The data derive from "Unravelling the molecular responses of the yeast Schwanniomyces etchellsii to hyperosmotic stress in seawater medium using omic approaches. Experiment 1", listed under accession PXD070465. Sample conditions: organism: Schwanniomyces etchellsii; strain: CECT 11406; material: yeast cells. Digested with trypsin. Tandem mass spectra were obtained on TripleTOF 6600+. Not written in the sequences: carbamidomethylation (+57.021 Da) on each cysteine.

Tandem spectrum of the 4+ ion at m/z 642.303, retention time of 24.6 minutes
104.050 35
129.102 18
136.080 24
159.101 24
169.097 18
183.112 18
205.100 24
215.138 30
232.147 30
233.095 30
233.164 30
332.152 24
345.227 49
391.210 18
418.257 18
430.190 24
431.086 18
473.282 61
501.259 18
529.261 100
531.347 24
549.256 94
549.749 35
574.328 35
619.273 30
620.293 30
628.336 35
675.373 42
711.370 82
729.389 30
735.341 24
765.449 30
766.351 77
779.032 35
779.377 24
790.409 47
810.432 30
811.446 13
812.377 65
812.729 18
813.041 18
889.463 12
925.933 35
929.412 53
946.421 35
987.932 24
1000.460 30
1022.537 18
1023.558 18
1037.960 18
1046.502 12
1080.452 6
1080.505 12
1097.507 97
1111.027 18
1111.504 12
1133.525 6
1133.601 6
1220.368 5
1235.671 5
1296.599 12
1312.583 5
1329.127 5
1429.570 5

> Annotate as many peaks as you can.
y3 (345.23), y4 (473.28), y5 (574.33), y6 (675.37), y7 (790.41), y8 (889.46), y15²⁺ (925.93), y17²⁺ (1046.50), y18²⁺ (1111.03), y20³⁺ (812.38), b2 (233.10), b9 (1133.53), b10 (1296.60), b15²⁺ (946.42), b18²⁺ (1111.50), b19³⁺ (779.03), y17-NH3²⁺ (1037.96), b16-H2O²⁺ (987.93), a2 (205.10), imm M (104.05)

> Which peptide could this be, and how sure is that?
MTLEQICEKYHDEVDTTQIGR - very high, 99%

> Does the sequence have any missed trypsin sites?
The count is 1, after K9.

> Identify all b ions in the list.
b2, b9, b10, b15, b18 and b19.